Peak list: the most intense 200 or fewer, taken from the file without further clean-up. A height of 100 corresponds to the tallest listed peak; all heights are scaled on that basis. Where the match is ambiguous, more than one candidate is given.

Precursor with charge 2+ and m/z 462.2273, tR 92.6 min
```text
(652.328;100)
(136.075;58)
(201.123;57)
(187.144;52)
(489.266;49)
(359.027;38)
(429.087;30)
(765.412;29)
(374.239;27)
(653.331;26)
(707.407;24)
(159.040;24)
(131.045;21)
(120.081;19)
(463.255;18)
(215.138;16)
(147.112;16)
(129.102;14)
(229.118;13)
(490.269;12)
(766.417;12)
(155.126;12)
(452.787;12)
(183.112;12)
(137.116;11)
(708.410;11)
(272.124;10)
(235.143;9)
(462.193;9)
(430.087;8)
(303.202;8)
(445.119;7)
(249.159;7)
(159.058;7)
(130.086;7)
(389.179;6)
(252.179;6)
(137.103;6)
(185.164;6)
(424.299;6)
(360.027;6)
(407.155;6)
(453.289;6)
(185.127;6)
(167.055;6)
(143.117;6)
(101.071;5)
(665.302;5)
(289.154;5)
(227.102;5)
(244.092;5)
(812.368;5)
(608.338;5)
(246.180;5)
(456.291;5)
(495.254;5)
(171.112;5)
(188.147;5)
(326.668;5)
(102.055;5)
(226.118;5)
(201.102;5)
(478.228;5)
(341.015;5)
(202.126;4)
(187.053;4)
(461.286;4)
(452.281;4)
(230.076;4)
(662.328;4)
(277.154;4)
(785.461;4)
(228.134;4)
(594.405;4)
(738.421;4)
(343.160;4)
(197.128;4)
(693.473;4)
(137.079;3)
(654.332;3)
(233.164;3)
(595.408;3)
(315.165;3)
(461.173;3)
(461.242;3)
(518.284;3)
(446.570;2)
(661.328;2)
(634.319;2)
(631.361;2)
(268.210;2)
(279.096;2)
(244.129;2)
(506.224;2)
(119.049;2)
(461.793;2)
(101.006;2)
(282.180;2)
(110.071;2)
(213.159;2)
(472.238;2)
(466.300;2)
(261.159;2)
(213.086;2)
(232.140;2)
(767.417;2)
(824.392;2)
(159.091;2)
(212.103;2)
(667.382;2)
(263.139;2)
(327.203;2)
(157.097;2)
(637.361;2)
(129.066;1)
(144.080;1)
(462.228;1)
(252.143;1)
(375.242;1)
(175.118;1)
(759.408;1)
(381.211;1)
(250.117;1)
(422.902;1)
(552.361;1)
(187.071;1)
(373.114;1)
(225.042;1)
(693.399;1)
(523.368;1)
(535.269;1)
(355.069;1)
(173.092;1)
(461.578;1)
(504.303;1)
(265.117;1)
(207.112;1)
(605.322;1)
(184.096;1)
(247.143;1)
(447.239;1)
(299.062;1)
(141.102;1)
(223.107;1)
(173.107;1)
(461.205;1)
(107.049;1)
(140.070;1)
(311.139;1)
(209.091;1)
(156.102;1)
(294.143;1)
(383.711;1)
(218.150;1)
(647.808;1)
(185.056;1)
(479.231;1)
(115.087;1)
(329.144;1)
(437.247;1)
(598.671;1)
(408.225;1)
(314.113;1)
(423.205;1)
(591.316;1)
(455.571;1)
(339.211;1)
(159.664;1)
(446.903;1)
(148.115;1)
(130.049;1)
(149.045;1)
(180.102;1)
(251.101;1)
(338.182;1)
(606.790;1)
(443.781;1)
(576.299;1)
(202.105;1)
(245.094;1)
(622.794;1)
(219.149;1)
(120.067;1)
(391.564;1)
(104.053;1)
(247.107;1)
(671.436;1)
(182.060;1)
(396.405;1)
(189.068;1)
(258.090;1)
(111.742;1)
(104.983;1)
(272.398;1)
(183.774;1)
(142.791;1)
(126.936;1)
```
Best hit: [Carbamyl]-DLYDAGVK (prob. 99%)
Molecular formula: C40H62N10O15; Precursor mass error: +0.5 ppm; Order not shown by the fragments: none
Peak assignments:
m/z 652.328: y6
m/z 136.075: imm Y
m/z 489.266: y5
m/z 765.412: y7
m/z 374.239: y4
m/z 653.331: y6 13C
m/z 159.040: b1
m/z 131.045: a1
m/z 147.112: y1
m/z 129.102: y1-18
m/z 490.269: y5 13C
m/z 766.417: y7 13C
m/z 272.124: b2
m/z 303.202: y3
m/z 130.086: y1-17
m/z 407.155: int(YDAG)
m/z 244.092: int(DAG)
m/z 246.180: y2
m/z 326.668: y6^2
m/z 228.134: int(AGV)
m/z 343.160: int(DAGV)
m/z 137.079: imm Y 13C
m/z 654.332: y6 13C2
m/z 634.319: y6-18
m/z 244.129: a2
m/z 472.238: y5-17
m/z 767.417: y7 13C2
m/z 462.228: precursor^2
m/z 375.242: y4 13C
m/z 148.115: y1 13C
m/z 245.094: int(DAG) 13C

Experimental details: Sample source (organism): Homo sapiens. Experimental condition: material: cells; strain: 143B.TK- and its rho0 derivative (mixed); method: SILAC labelling, Q Exactive; silac mix: rho0 cells versus parental 143B.TK- cells; fraction: pH 8. Proteins were cut into peptides with trypsin. Fragmentation = HCD.